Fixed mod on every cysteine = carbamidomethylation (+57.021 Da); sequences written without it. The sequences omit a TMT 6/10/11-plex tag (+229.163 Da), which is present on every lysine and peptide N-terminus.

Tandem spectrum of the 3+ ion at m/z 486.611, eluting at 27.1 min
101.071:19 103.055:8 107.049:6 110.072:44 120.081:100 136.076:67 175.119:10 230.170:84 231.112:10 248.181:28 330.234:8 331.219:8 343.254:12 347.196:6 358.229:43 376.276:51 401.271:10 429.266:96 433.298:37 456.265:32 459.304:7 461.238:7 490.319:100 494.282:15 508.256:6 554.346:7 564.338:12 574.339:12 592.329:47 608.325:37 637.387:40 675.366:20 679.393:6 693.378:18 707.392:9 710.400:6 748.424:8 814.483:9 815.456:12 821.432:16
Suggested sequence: QAYTQFGGK 0.99
Mods: only the fixed ones
Formula: C61[13C]8H106N14[15N]2O18
Calculated monoisotopic mass: 1456.8080 Da
Backbone bonds with an ion: 8 of 8
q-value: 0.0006
Source protein: Proteasome subunit alpha type-4 (PSMA4, P25789)
Taxon: Homo sapiens
Precursor neutral mass: 1456.811 Da
Matched peaks:
120.081 → imm F
490.319 → y3
429.266 → b2
230.170 → tag ion
136.076 → imm Y
376.276 → y1
592.329 → b3
358.229 → b1
637.387 → y4
433.298 → y2
675.366 → b4-H2O
101.071 → imm Q
693.378 → b4
821.432 → b5
564.338 → a3
401.271 → a2
330.234 → a1
748.424 → y5-NH3

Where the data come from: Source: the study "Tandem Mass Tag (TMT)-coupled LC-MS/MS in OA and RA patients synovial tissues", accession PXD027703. The origin of the sample is Homo sapiens. Experimental condition: run type: fraction series; material: synovial tissue; mixed groups: rheumatoid arthritis pools and osteoarthritis pools; extract: high pH reversed-phase peptide fraction. Digestion was done with trypsin. Spectra were recorded on Q Exactive using HCD fragmentation.